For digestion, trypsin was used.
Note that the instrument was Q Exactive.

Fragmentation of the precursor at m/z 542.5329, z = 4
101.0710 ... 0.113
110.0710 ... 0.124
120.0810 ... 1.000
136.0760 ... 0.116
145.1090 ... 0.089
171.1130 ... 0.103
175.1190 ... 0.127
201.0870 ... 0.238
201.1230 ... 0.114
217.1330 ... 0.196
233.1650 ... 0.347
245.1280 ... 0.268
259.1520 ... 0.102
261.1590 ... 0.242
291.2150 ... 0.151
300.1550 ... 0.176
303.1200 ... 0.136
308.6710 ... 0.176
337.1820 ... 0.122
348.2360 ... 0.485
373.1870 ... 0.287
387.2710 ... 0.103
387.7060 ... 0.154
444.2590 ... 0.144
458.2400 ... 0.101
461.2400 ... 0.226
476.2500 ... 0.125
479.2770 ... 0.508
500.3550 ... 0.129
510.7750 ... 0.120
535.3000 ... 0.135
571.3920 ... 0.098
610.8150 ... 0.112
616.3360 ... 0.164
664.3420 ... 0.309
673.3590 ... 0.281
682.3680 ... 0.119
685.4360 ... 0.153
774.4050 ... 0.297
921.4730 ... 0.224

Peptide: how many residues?
18 amino acid residues.

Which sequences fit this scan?
FLSQPFQVAEVFTGHMGK[iTRAQ4plex] (confidence 99%)

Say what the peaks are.
101.0710 (imm. Q), 110.0710 (imm. H), 120.0810 (imm. F), 145.1090 (intact tag), 171.1130 (internal VA), 201.0870 (internal AE), 201.1230 (internal LS), 217.1330 (internal PF-CO), 233.1650 (a2+), 245.1280 (internal PF), 261.1590 (b2+), 291.2150 (y1+), 300.1550 (y4-NH3++), 308.6710 (y4++), 337.1820 (y5++), 348.2360 (y2+), 373.1870 (internal QPF), 387.7060 (y6++), 458.2400 (b4-H2O+), 461.2400 (y7++), 476.2500 (b4+), 479.2770 (y3+), 510.7750 (y8++), 610.8150 (y10++), 616.3360 (y4+), 673.3590 (y5+), 774.4050 (y6+), 921.4730 (y7+)